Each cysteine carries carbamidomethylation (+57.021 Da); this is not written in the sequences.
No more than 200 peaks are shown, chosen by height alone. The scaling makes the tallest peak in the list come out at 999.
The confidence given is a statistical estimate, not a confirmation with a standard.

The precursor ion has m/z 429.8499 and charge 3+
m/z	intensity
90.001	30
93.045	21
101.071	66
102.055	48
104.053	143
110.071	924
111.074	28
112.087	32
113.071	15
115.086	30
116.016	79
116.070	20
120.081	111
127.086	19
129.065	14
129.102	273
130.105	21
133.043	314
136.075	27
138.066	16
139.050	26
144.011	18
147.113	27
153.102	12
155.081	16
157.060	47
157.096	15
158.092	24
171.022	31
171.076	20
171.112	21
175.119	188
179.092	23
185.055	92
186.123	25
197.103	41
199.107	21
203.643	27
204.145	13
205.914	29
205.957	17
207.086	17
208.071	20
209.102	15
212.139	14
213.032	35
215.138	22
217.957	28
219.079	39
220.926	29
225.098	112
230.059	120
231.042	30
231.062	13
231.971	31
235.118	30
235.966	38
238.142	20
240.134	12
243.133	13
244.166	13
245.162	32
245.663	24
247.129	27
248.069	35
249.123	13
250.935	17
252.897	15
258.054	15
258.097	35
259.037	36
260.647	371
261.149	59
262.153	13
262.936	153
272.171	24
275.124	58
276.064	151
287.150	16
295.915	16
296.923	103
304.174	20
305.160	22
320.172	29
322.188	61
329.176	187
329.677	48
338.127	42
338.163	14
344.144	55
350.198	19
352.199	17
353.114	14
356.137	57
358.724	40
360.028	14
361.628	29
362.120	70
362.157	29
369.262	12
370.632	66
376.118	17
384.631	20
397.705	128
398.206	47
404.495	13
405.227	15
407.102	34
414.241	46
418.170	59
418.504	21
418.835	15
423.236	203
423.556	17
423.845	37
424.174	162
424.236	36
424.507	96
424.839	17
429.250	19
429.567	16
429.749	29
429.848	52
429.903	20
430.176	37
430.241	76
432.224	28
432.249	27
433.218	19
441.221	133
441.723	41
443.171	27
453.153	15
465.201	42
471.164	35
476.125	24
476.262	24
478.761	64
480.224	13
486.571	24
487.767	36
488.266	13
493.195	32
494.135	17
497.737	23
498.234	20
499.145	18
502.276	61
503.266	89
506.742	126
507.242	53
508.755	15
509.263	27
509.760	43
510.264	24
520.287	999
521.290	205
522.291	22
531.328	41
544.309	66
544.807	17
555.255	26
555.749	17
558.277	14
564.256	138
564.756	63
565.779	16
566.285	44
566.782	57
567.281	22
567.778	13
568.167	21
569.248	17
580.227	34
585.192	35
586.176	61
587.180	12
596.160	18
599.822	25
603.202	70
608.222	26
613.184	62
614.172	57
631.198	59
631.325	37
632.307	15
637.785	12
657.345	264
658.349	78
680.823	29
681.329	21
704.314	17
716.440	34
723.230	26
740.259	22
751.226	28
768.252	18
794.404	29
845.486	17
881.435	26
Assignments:
104.053  M immonium
110.071  H immonium
111.074  H immonium M+1
112.087  R-NH3 immonium
120.081  F immonium
133.043  a1
158.092  y1-NH3
171.112  int PT-CO
175.119  y1
197.103  int SH-CO
199.107  int PT
207.086  int SH-H2O
219.079  int MS
225.098  int SH
235.118  int HP
247.129  int HH-CO
248.069  a2
249.123  int TF
258.054  b2-H2O
260.647  y4(2+)
261.149  y4(2+) M+1
275.124  int HH
276.064  b2
304.174  y2-H2O
305.160  y2-NH3
320.172  y5-H2O(2+)
322.188  y2
329.176  y5(2+)
329.677  y5(2+) M+1
338.127  int MSH-H2O
338.163  y8(3+)
344.144  int SHH-H2O
356.137  int MSH
362.157  int SHH
384.631  b6(2+)
397.705  y6(2+)
398.206  y6(2+) M+1
405.227  y3-H2O
407.102  b3
423.236  y3
423.845  precursor-H2O(3+)
424.174  precursor-NH3(3+)
424.507  precursor-NH3(3+) M+1
424.839  precursor-NH3(3+) M+2
429.848  precursor(3+)
430.176  precursor(3+) M+1
441.221  y7(2+)
441.723  y7(2+) M+1
471.164  int DMSH
476.125  b4-H2O
493.195  int MSHH
494.135  b4
497.737  y8-H2O(2+)
498.234  y8-H2O(2+) M+1
502.276  y4-H2O
506.742  y8(2+)
507.242  y8(2+) M+1
520.287  y4
521.290  y4 M+1
522.291  y4 M+2
555.255  y9-H2O(2+)
555.749  y9-H2O(2+) M+1
564.256  y9(2+)
564.756  y9(2+) M+1
603.202  a5
613.184  b5-H2O
631.198  b5
657.345  y5
658.349  y5 M+1
740.259  a6
768.252  b6
794.404  y6
881.435  y7
Leading candidate: CDMSHHPTFR
How sure: secure
Alternatives: none found
Elemental formula: C53H78N18O16S2 | Calculated monoisotopic mass: 1286.5285 Da | Explained intensity: 63% | Cleavages seen: 9 of 9 | Protein's organism: Mus musculus

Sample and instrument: The sample is from Mus musculus. Anti-HA microbead immunoprecipitation from 1 mg nuclear extract, SDS elution, methanol/ammonium acetate precipitation, trypsin digestion; nanoLC-MS/MS on EASY-nLC 1000 with Q Exactive Plus, 160 min gradient; Mascot/Proline identification, spectral count quantification. The experiment used Q Exactive Plus as its mass spectrometer.